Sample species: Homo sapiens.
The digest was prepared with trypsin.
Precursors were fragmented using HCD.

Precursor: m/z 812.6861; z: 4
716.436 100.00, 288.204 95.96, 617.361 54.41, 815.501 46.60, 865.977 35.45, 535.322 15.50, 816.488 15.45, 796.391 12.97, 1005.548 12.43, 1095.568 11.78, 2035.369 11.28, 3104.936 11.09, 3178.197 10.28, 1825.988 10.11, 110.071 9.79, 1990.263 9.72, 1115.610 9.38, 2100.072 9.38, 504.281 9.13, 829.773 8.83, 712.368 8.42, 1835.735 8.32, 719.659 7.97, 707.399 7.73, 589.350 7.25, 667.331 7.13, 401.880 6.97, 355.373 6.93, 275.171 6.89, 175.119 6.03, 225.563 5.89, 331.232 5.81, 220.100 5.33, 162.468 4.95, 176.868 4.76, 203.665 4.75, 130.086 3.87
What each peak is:
175.119: y1
288.204: y2
504.281: y4
617.361: y5
716.436: y6
815.501: y7
1005.548: b10
865.977: b17++
1095.568: b21++
589.350: internal PIHGLA
110.071: imm. H
Call: TGLNALHQAVHPIHGLAWTDGNQVVLTDLR with an M+1 precursor (confidence 85%)
Chemical formula: C144H228N44O42
Protein: WD repeat and coiled-coil-containing protein (WDCP, Q9H6R7)
Location: 11-40
Order not fixed by the main ion series: T1-V10, H11-A17, W18-G21, N22-Q23, T27-D28